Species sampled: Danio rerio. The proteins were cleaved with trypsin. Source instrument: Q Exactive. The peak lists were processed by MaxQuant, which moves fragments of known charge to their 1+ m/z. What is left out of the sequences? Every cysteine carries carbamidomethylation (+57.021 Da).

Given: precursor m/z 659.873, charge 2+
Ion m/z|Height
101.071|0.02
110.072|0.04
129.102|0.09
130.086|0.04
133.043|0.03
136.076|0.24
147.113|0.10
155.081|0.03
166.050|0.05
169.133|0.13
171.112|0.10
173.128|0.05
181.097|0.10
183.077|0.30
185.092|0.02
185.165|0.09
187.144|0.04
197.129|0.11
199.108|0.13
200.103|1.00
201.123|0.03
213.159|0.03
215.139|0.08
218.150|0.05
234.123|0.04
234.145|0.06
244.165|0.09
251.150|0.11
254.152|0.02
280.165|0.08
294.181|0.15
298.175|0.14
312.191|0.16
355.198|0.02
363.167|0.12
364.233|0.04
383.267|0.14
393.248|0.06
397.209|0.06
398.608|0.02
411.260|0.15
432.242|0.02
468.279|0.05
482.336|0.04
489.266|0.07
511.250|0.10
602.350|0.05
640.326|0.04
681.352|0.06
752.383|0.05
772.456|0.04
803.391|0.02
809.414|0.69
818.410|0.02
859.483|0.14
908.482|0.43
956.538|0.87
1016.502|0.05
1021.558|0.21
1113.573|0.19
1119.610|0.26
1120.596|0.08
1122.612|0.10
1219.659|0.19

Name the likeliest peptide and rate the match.
VPTLVGAAVNYSK - 0.99

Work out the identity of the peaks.
| m/z | ion |
|---|---|
| 129.102 | y1-H2O |
| 130.086 | y1-NH3 |
| 136.076 | Y immonium |
| 147.113 | y1 |
| 169.133 | a2 |
| 197.129 | b2 |
| 200.103 | internal GAA |
| 234.145 | y2 |
| 280.165 | b3-H2O |
| 294.181 | internal PTL-H2O |
| 298.175 | b3 |
| 312.191 | internal PTL |
| 383.267 | a4 |
| 393.248 | b4-H2O |
| 397.209 | y3 |
| 411.260 | b4 |
| 468.279 | internal PTLVG |
| 511.250 | y4 |
| 681.352 | y6 |
| 752.383 | y7 |
| 809.414 | y8 |
| 908.482 | y9 |
| 1021.558 | y10 |
| 1122.612 | y11 |
| 1219.659 | y12 |

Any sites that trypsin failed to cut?
None.

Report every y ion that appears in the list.
y1, y2, y3, y4, y6, y7, y8, y9, y10, y11 and y12.

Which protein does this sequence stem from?
ATP synthase subunit g (atp5l, Q6P6E0), residues 12 to 24.

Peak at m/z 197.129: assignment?
m/z 197.129 corresponds to b2, i.e. the first 2 residues (VP), charge 1+.